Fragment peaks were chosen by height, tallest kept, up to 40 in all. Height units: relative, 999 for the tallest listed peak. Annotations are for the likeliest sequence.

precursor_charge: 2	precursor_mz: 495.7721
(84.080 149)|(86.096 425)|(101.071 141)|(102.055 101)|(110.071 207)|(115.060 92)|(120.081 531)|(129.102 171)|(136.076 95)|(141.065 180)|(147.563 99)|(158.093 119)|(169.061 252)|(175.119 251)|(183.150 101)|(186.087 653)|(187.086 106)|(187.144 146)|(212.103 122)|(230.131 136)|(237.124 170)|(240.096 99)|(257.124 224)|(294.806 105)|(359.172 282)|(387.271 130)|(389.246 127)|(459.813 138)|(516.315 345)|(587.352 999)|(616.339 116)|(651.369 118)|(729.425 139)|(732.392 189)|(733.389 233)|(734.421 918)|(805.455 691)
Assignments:
ion	m/z
y1	175.119
y3	387.271
y4	516.315
y5	587.352
y6	734.421
y7	805.455
b2	186.087
b3	257.124
b2-17	169.061
b3-17	240.096
a2	158.093
immonium L/I	86.096
immonium E	102.055
immonium F	120.081
Sequences that fit:
1. ANAFAEIVR (99%)
Modified residues: none; Formula: C44H71N13O13; Mass error: +0.2 ppm; Intensity explained: 63%; Bond coverage: 6 of 8; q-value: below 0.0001; Protein match: Acyltransferase domain-containing protein (TGME49_223910, A0A125YL01); Organism: Toxoplasma gondii; Residues the ladder does not order: A1-N2, I7-V8

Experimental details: Organism of origin: Toxoplasma gondii ME49. Experimental condition: strain: ME49; extract: in-gel tryptic digest. The proteins were cleaved with trypsin. Data were collected on Orbitrap Eclipse.